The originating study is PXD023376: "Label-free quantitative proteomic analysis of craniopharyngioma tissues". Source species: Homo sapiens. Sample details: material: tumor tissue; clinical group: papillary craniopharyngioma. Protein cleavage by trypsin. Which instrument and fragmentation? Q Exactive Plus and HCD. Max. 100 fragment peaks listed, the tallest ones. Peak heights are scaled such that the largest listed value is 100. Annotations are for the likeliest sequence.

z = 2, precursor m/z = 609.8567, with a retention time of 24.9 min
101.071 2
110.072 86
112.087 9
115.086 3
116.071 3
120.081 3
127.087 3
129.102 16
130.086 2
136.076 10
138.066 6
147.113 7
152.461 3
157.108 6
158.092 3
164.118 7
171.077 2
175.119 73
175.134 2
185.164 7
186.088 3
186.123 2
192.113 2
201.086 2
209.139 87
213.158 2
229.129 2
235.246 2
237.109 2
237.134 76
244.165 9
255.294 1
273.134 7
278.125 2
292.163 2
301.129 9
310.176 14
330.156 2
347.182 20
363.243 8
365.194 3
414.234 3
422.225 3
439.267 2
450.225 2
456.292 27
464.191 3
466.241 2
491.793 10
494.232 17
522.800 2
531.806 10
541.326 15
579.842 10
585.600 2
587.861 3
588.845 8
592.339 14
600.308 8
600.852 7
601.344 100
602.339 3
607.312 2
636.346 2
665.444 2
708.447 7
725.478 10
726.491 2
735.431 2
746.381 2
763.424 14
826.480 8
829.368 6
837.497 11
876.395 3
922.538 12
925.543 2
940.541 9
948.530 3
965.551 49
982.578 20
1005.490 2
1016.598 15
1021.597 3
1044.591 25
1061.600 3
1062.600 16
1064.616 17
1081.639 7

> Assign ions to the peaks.
101.071 = Q immonium, 110.072 = H immonium, 112.087 = R-NH3 immonium, 157.108 = y1-H2O, 158.092 = y1-NH3, 175.119 = y1, 209.139 = a2, 229.129 = y2-NH3, 237.134 = b2, 347.182 = b3-H2O, 363.243 = y6^2+, 365.194 = b3, 422.225 = b7-NH3^2+, 439.267 = y4-NH3, 456.292 = y4, 466.241 = a4, 491.793 = y8^2+, 494.232 = b4, 522.800 = b9^2+, 541.326 = y9^2+, 600.852 = precursor-H2O^2+, 601.344 = precursor-NH3^2+, 607.312 = b5, 708.447 = y6-NH3, 725.478 = y6, 763.424 = b6, 837.497 = y7-NH3, 965.551 = y8-NH3, 982.578 = y8, 1016.598 = a9, 1044.591 = b9, 1064.616 = y9-NH3, 1081.639 = y9

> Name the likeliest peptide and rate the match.
HVQELRPIAR (confidence 0.99)

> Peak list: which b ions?
b2, b3, b4, b5, b6 and b9.

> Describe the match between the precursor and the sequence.
Against the calculated m/z of 609.8569, the error is -0.4 ppm.

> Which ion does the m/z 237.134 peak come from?
m/z: 237.134 | Ion: b2 | Description: the first 2 residues (HV), charge 1+